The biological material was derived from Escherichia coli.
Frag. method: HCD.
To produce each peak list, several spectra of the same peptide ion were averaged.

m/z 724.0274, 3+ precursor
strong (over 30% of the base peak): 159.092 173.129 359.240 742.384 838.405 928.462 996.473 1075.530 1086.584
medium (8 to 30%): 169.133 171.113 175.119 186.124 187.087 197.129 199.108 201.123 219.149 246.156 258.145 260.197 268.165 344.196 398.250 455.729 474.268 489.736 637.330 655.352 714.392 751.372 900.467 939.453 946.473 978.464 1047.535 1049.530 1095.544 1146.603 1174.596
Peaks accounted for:
ion	m/z
y1	175.119
y2	246.156
y3	359.240
y4	474.268
y5	637.330
y6	751.372
y7	838.405
y8	939.453
y9	996.473
y10	1095.544
b3	398.250
b5	655.352
b6	742.384
b7	928.462
b8	1075.530
b9	1174.596
y9-H2O	978.464
y9-H2O(2+)	489.736
b7-H2O(2+)	455.729
a6	714.392
a7	900.467
a8	1047.535
a9	1146.603
internal-VGT	258.145
W immonium	159.092
Best match: RLQQESWFVGTSNYDLAR
P(correct): 0.99
Other contenders: none found
Modifications: none
Molecular formula: C96H144N28O30
Calculated monoisotopic mass: 2169.0603 Da
Cleavages seen: 14 of 17
Protein match: Nicotinate phosphoribosyltransferase (pncB, P18133)
Order not shown by the fragments: R1-Q3, Q4-E5